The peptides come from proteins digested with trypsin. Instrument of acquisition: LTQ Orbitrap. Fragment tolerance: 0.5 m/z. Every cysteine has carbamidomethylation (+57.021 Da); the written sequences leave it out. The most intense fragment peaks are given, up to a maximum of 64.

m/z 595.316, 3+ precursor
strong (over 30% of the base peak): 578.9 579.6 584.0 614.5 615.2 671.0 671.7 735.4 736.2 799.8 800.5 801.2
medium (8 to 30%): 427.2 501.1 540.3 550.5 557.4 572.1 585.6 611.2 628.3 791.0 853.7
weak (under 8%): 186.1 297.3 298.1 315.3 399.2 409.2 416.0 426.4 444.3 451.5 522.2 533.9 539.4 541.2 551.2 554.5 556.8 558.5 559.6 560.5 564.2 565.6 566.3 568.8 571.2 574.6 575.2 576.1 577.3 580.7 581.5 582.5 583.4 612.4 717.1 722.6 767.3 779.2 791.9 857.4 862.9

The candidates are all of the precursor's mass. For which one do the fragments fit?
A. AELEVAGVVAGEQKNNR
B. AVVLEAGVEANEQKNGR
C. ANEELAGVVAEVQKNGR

Answer: C (ANEELAGVVAEVQKNGR). b and y ion matches: 4 for A, 2 for B and 15 for C.

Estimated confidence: confident
Explained peaks: y15²⁺ = 799.8 | y12²⁺ = 614.5 | y13²⁺ = 671.0 | y11²⁺ = 578.9 | y14²⁺ = 735.4 | y9²⁺ = 501.1 | b4-NH3 = 427.2 | y16³⁺ = 572.1 | b5-NH3 = 540.3 | b6-NH3 = 611.2 | y15-H2O²⁺ = 791.0 | b5 = 557.4 | y10²⁺ = 550.5 | b6 = 628.3 | b2 = 186.1 | b3-NH3 = 298.1 | y8²⁺ = 451.5 | b4 = 444.3 | b5-NH3 isotope = 541.2 | b5 isotope = 558.5 | b6-NH3 isotope = 612.4